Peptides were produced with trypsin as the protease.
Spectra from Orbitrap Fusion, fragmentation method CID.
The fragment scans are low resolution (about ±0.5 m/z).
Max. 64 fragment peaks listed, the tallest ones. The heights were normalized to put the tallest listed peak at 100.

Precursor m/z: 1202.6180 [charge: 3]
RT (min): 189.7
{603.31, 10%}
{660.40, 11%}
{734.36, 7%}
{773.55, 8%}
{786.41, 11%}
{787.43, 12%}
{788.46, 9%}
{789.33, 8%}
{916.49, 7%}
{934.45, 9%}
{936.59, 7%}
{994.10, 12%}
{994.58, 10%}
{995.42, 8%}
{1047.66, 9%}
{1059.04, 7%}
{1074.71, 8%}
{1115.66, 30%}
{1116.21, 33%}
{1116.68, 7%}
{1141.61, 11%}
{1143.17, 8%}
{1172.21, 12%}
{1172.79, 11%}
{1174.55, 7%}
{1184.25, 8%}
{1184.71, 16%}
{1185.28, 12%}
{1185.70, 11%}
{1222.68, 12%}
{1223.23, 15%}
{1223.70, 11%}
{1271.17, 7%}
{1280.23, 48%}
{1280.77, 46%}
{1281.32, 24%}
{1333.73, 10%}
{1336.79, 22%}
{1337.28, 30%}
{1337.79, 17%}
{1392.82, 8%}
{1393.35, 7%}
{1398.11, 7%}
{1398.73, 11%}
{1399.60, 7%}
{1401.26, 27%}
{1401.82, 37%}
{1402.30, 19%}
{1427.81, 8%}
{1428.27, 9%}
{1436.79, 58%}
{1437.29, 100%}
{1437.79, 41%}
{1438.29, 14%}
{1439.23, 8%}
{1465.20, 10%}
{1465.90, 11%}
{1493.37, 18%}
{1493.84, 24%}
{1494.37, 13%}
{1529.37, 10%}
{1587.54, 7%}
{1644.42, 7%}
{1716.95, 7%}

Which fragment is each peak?
603.31: b6-H2O
660.40: y5
734.36: b7
773.55: y6
787.43: b8-H2O
916.49: b9-H2O
934.45: b9
936.59: y13 2+
994.10: y14 2+
1047.66: b10
1059.04: y15 2+
1074.71: y9
1115.66: y16 2+
1172.21: y17 2+
1222.68: y18 2+
1271.17: y19-H2O 2+
1280.23: y19 2+
1336.79: y20 2+
1401.26: y21 2+
1427.81: y22-H2O 2+
1436.79: y22 2+
1493.37: y23 2+

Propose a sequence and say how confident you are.
TAFDDAIAELDTLNEDSYK[iTRAQ8plex]DSTLIMQLLR (prob. 99%)

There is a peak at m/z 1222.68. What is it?
What appears at m/z 1222.68 is y18 2+, namely the last 18 residues (TLNEDSYKDSTLIMQLLR), charge 2+.